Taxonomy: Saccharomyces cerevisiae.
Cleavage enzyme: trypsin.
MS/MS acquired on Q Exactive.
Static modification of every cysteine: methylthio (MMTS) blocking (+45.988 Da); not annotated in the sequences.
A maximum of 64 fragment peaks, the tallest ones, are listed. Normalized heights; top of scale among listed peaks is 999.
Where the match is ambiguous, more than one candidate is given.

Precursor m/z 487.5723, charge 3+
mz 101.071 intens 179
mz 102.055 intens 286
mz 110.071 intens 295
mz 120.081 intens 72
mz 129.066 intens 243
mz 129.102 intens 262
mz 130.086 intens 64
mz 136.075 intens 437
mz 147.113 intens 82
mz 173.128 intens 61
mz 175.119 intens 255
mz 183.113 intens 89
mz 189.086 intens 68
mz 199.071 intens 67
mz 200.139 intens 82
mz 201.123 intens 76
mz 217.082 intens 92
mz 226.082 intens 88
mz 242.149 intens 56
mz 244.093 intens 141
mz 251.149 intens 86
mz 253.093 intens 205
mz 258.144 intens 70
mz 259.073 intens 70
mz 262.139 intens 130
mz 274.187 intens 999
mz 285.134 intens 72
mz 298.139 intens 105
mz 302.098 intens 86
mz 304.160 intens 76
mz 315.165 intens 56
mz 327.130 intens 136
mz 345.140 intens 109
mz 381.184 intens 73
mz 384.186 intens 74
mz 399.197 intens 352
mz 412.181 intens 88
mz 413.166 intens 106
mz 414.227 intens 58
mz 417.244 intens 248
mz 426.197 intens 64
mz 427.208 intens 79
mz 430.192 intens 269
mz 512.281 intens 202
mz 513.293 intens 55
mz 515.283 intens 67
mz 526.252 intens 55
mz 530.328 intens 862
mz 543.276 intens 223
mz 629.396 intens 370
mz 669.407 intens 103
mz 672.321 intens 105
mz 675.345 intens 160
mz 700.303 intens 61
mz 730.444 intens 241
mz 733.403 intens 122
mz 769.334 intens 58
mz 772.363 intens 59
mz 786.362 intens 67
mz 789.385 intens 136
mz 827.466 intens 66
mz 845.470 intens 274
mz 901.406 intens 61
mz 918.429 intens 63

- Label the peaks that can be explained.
  y1 +K = 147.113, y2 +D = 262.139, y3 +H = 399.197, y4 +I = 512.281, y5 +Y = 675.345, y6 +N = 789.385, y7 +E = 918.429, b3 +KGE = 315.165, b4 +D = 430.192, b5 +I = 543.276, b6 +E = 672.321, b7 +N = 786.362, y1-H2O = 129.102, y1-NH3 = 130.086, y3-H2O = 381.184, y6-NH3 = 772.363, y7-NH3 = 901.406, b3-NH3 = 298.139, b4-H2O = 412.181, b4-NH3 = 413.166, b5-NH3 = 526.252, b7-NH3 = 769.334, a5 = 515.283, internal GED = 302.098, E immonium = 102.055, H immonium = 110.071, Y immonium = 136.075

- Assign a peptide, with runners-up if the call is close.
  KGEDIENYIHDK, probability 0.99